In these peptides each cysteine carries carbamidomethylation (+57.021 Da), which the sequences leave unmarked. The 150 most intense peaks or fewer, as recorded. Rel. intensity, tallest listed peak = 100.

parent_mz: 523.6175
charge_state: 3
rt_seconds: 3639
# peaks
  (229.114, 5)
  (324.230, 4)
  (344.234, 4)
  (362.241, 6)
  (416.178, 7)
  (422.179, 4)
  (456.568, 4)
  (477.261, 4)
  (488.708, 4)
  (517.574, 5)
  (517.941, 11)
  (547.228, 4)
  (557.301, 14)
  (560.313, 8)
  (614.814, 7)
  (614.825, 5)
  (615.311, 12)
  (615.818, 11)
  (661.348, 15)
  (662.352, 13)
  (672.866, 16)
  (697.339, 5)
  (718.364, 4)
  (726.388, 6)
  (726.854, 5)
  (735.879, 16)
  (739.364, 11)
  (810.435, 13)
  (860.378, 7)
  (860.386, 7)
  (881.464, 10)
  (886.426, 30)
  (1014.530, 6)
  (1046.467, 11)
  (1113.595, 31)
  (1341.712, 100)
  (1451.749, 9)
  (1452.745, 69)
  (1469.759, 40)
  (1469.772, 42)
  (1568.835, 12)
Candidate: VQLDVKFDFDKSK
How sure: confident, 99%
PTMs: none
Calculated monoisotopic mass: 1567.8246 Da
Precursor mass error: +3.9 ppm
Share of listed intensity explained: 60%
Bond coverage: 9 of 12
Order taken from the database: D8-F9, K11-K13
What each peak is:
344.234 → y3-18
362.241 → y3
477.261 → y4
517.941 → prec-17^3+
557.301 → y9^2+
614.814 → y10^2+
726.388 → y12-18^2+
739.364 → y6
886.426 → y7
1014.530 → y8
1113.595 → y9
1341.712 → y11
1451.749 → y12-18
1452.745 → y12-17
1469.759 → y12
1568.835 → prec

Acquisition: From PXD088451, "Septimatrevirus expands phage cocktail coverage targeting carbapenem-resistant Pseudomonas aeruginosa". The peptides result from digestion with trypsin. Instrument used: timsTOF HT.